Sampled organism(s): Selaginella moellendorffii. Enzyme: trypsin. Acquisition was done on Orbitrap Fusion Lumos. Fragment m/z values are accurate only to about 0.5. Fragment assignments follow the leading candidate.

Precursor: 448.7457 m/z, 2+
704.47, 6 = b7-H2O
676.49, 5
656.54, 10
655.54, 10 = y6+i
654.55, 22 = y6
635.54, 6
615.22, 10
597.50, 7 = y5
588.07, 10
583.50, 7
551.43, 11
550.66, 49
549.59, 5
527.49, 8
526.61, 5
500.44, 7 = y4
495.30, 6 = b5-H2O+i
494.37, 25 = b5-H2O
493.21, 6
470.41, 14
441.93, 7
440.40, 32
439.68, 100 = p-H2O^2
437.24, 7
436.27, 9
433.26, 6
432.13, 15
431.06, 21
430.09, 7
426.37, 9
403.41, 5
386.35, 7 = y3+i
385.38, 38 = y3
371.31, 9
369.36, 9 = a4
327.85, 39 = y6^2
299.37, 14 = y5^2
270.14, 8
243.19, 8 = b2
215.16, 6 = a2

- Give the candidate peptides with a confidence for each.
  ELGPDPLR
Confidence: firm, 98%